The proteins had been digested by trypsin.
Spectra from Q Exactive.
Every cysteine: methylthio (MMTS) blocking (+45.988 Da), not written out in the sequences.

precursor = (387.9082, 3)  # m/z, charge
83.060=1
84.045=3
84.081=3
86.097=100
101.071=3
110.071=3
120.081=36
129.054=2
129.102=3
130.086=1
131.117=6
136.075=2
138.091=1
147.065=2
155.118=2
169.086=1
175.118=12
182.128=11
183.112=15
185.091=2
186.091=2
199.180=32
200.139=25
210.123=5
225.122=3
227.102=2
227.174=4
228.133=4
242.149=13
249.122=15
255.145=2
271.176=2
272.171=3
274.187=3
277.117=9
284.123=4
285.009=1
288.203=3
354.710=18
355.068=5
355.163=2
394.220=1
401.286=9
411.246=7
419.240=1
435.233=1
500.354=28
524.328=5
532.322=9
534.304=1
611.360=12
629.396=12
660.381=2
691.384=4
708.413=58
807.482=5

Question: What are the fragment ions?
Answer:
| m/z | ion |
|---|---|
| 175.118 | y1 +R |
| 274.187 | y2 +V |
| 411.246 | y3 +H |
| 524.328 | y4 +L |
| 611.360 | y5 +S |
| 708.413 | y6 +P |
| 354.710 | y6++ |
| 807.482 | y7 +V |
| 227.174 | b2 +II |
| 394.220 | y3-NH3 |
| 691.384 | y6-NH3 |
| 199.180 | a2 |
| 185.091 | int. PS |
| 200.139 | int. QV-CO |
| 228.133 | int. QV |
| 242.149 | int. IQ |
| 435.233 | int. PSLH |
| 534.304 | int. PSLHV |
| 84.045 | imm(Q-NH3) |
| 86.097 | imm(L/I) |
| 101.071 | imm(Q) |
| 110.071 | imm(H) |

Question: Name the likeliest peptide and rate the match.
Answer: IIQVPSLHVR
Conf.: high, 99%

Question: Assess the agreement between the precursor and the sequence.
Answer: Since the calculated m/z is 387.9083, the error works out to -0.2 ppm.